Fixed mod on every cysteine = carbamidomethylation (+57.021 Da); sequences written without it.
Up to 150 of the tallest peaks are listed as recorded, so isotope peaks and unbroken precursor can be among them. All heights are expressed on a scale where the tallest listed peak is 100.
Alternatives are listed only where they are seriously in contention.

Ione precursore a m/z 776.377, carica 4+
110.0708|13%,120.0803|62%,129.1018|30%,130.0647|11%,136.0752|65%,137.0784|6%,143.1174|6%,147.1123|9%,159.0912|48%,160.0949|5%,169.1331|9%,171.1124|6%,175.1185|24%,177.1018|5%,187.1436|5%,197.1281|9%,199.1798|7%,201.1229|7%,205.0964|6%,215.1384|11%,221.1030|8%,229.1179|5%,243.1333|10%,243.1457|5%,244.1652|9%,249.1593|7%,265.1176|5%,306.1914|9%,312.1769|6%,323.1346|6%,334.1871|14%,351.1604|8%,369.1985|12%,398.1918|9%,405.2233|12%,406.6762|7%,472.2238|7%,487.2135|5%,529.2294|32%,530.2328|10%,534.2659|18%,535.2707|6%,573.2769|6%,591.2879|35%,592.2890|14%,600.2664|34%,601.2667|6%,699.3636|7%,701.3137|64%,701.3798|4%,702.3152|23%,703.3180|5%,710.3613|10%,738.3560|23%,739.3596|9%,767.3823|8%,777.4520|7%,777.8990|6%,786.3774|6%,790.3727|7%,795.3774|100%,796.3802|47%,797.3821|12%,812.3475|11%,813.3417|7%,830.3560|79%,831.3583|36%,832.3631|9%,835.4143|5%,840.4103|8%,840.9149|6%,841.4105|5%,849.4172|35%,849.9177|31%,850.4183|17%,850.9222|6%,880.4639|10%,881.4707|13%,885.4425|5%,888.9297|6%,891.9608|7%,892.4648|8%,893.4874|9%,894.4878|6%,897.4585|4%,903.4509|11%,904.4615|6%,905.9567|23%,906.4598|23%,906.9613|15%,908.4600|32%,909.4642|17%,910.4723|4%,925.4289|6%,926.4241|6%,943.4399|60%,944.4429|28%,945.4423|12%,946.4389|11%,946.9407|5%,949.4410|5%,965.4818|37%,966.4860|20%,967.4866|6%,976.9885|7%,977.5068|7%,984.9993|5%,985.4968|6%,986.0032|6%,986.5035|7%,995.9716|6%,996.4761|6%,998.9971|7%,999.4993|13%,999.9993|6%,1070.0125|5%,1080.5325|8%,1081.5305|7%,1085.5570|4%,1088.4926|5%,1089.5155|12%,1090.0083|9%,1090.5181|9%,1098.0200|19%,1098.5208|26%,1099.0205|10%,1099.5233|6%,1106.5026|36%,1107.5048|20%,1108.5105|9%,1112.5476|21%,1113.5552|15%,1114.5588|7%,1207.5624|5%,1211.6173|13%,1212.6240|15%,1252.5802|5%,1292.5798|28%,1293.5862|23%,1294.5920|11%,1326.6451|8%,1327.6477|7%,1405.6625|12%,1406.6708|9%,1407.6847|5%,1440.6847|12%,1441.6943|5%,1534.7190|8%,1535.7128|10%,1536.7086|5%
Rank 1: (+26)-HGIAEGFGIGFVDNKEIWYLETACGHR [0.55]
Neutral mass: 3101.479 Da
Fragment assignments: {"110.07": "imm H", "120.08": "imm F", "136.08": "imm Y", "137.08": "imm Y+i", "143.12": "internal GI-CO", "159.09": "imm W", "160.09": "imm W+i", "171.11": "internal GI", "175.12": "y1", "177.10": "internal GF-CO", "205.10": "internal GF", "215.14": "internal EI-CO", "221.10": "b2", "243.13": "internal EI", "243.15": "internal NK", "265.12": "y4^2", "306.19": "a3", "312.18": "y2", "334.19": "b3", "351.16": "y6^2", "369.20": "y3", "398.19": "b8^2", "405.22": "b4", "406.68": "y7-H2O^2", "472.22": "y8^2", "487.21": "internal DNKE", "529.23": "y4", "530.23": "y4+i", "534.27": "b5", "535.27": "b5+i", "573.28": "b6-H2O", "591.29": "b6", "592.29": "b6+i", "600.27": "y5", "601.27": "y5+i", "701.31": "y6", "702.32": "y6+i", "703.32": "y6+2i", "710.36": "a7", "738.36": "b7", "739.36": "b7+i", "767.38": "a8", "795.38": "b8", "796.38": "b8+i", "797.38": "b8+2i", "812.35": "y7-H2O", "830.36": "y7", "831.36": "y7+i", "832.36": "y7+2i", "840.41": "b16-H2O^2", "840.91": "b16-H2O^2+i", "841.41": "b16-H2O^2+2i", "849.42": "b16^2", "849.92": "b16^2+i", "850.42": "b16^2+2i", "850.92": "b16^2+3i", "880.46": "a9", "888.93": "y14^2", "905.96": "b17^2", "906.46": "b17^2+i", "906.96": "b17^2+2i", "908.46": "b9", "909.46": "b9+i", "910.47": "b9+2i", "925.43": "y8-H2O", "926.42": "y8-H2O+i", "943.44": "y8", "944.44": "y8+i", "945.44": "y8+2i", "946.44": "y8+3i", "965.48": "b10", "966.49": "b10+i", "967.49": "b10+2i", "995.97": "y16^2", "996.48": "y16^2+i", "999.00": "b18^2", "999.50": "b18^2+i", "1000.00": "b18^2+2i", "1080.53": "b19^2", "1088.49": "y9-H2O", "1098.02": "y18^2", "1098.52": "y18^2+i", "1099.02": "y18^2+2i", "1099.52": "y18^2+3i", "1106.50": "y9", "1107.50": "y9+i", "1108.51": "y9+2i", "1112.55": "b11", "1113.56": "b11+i", "1114.56": "b11+2i", "1211.62": "b12", "1212.62": "b12+i", "1292.58": "y10", "1293.59": "y10+i", "1294.59": "y10+2i", "1326.65": "b13", "1327.65": "b13+i", "1405.66": "y11", "1406.67": "y11+i", "1407.68": "y11+2i", "1440.68": "b14", "1441.69": "b14+i", "1534.72": "y12", "1535.71": "y12+i", "1536.71": "y12+2i"}

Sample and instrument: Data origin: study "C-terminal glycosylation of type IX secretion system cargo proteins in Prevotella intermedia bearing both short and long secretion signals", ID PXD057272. Sample from Prevotella intermedia ATCC 25611 = DSM 20706. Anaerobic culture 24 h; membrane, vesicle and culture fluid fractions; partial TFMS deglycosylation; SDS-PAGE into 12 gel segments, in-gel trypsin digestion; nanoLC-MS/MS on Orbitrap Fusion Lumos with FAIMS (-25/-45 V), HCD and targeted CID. Recorded for this sample: strain: ATCC 25611; medium: brain-heart infusion and tryptic soy broth with hemin, vitamin K and cysteine; time: 24 h growth. Proteolytic enzyme: trypsin. What were the spectra measured on? Orbitrap Fusion Lumos.